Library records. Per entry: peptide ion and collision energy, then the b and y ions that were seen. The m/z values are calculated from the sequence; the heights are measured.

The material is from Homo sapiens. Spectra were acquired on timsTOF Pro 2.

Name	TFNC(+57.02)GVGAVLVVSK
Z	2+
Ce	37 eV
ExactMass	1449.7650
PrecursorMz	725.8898
|m/z|Relative|annotation|
|:---|:---|:---|
|772.493|10000|y8+|
|249.123|6035|b2+|
|679.287|4805|b6+|
|644.434|4692|y6+|
|545.366|4636|y5+|
|580.218|4189|b5+|
|363.166|3855|b3+|
|928.583|3799|y10+|
|432.282|3574|y4+|
|523.197|3464|b4+|
|333.213|3184|y3+|
|1088.613|2737|y11+|
|715.471|2571|y7+|
|906.414|1956|b9+|
|736.308|1676|b7+|
|1019.498|1564|b10+|
|1202.656|1453|y12+|
|871.561|1396|y9+|
|1118.566|503|b11+|
$$$$

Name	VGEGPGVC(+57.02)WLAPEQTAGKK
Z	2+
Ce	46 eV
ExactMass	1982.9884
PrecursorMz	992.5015
|m/z|Relative|annotation|
|:---|:---|:---|
|596.304|10000|b7+|
|332.229|9224|y3+|
|497.235|6895|b6+|
|1126.535|6895|b11+|
|929.505|6797|y9+|
|756.334|6602|b8+|
|858.468|6118|y8+|
|1055.498|5244|b10+|
|1388.699|4563|y12+|
|942.414|4272|b9+|
|761.415|3884|y7+|
$$$$

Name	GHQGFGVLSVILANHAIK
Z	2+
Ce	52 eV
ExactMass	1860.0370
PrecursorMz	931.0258
|m/z|Relative|annotation|
|:---|:---|:---|
|982.510|10000|b10+|
|582.336|5796|y5+|
|331.234|5742|y3+|
|683.326|5332|b7+|
|527.236|5283|b5+|
|766.457|4358|y7+|
|468.293|4307|y4+|
|323.146|4255|b3+|
|796.410|4153|b8+|
|380.168|4102|b4+|
|1279.716|3999|b13+|
|883.442|3589|b9+|
|1277.794|3333|y12+|
|978.609|3179|y9+|
|879.541|3076|y8+|
|1538.905|2974|y15+|
|1334.815|2922|y13+|
|1178.726|2615|y11+|
|653.373|2512|y6+|
|1065.641|2461|y10+|
|1095.595|2461|b11+|
|1481.884|2205|y14+|
|584.258|1230|b6+|
$$$$

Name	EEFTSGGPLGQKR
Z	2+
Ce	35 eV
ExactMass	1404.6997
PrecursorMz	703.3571
|m/z|Relative|annotation|
|:---|:---|:---|
|812.474|10000|y8+|
|755.452|8618|y7+|
|406.161|7695|b3+|
|488.294|7632|y4+|
|899.506|7236|y9+|
|918.420|5986|b9+|
|708.284|5459|b7+|
|698.431|3882|y6+|
|1103.500|3420|b11+|
|1000.553|3093|y10+|
|1147.622|1578|y11+|
|507.209|592|b4+|
$$$$

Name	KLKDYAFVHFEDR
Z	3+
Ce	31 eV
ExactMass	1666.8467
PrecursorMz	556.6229
|m/z|Relative|annotation|
|:---|:---|:---|
|483.276|10000|b8++|
|419.188|7690|y3+|
|485.308|6846|b4+|
|689.861|5112|b11++|
|566.257|4934|y4+|
|770.383|4756|y12++|
|475.230|4534|y7++|
|719.409|4355|b6+|
|747.375|3999|b12++|
|592.280|3823|y9++|
|703.316|3601|y5+|
|401.696|3511|y6++|
|649.794|3289|y10++|
|866.477|3245|b7+|
|625.340|3201|b10++|
|648.372|2844|b5+|
|802.384|2534|y6+|
|965.545|2489|b8+|
|713.841|2356|y11++|
|352.162|2222|y5++|
|949.453|1912|y7+|
|1020.490|400|y8+|
$$$$

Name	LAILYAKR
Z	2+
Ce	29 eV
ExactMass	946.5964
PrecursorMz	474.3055
|m/z|Relative|annotation|
|:---|:---|:---|
|650.398|10000|y5+|
|537.314|8110|y4+|
|303.214|3398|y2+|
|763.482|3174|y6+|
|374.251|2788|y3+|
|834.520|2693|y7+|
|298.213|2179|b3+|
$$$$

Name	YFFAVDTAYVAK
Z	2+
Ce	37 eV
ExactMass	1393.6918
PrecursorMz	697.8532
|m/z|Relative|annotation|
|:---|:---|:---|
|1084.567|10000|y10+|
|311.139|7378|b2+|
|767.393|6230|y7+|
|458.207|5244|b3+|
|937.499|4673|y9+|
|1231.636|4590|y11+|
|866.462|3936|y8+|
|1078.488|3936|b9+|
|652.366|3442|y6+|
$$$$

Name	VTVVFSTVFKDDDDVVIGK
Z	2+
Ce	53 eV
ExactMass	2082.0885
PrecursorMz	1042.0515
|m/z|Relative|annotation|
|:---|:---|:---|
|399.260|10000|b4+|
|1103.558|9243|y10+|
|1537.774|8906|y14+|
|1250.626|7480|y11+|
|546.329|7393|b5+|
|1108.640|6387|b10+|
|630.382|5547|y6+|
|317.218|5044|y3+|
|975.463|4958|y9+|
|1450.742|4622|y13+|
|300.192|4539|b3+|
|515.355|4202|y5+|
|1349.695|3696|y12+|
|745.409|3362|y7+|
$$$$

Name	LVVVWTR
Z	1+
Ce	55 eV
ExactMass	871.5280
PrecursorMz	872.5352
|m/z|Relative|annotation|
|:---|:---|:---|
|411.297|10000|b4+|
|312.228|8584|b3+|
|462.246|8184|y3+|
|213.160|6665|b2+|
|561.314|6162|y4+|
|660.383|2323|y5+|
$$$$